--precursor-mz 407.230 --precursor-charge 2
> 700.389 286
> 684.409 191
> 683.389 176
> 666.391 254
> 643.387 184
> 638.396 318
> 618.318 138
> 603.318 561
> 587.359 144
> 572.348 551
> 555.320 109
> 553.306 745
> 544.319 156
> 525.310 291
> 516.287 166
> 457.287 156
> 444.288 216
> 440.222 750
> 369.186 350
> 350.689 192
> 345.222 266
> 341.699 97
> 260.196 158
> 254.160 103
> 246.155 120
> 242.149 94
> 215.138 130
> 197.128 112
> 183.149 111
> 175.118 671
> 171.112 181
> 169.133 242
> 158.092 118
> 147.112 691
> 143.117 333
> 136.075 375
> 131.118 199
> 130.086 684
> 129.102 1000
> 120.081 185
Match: IPSVQNR, probable, 90%; or LPGRENK, outside chance, 5%
The fragments do not clearly separate these candidates.
Mods: none | Chemical formula: C34H60N12O11 | Share of listed intensity explained: 15% | Bond coverage: 4 of 6 | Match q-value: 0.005 | From protein: NGFI-A-binding protein 1 (Nab1, Q61122) | Residues: 427-433 | Measured neutral mass: 812.445 Da | Residues the ladder does not order: V4-N6
Ion assignments (best match): 175.12 is y1+ +R, 516.29 is y4+ +VQN, 603.32 is y5+ +S, 350.69 is y6++ +P, 158.09 is y1-NH3+, 183.15 is a2+

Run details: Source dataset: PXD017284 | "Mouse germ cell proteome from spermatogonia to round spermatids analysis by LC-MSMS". This one is from Mus musculus. Sample details: material: male germ cells; fraction: fraction 3. Proteins were digested with trypsin. Instrument and fragmentation method: Q Exactive HF, HCD.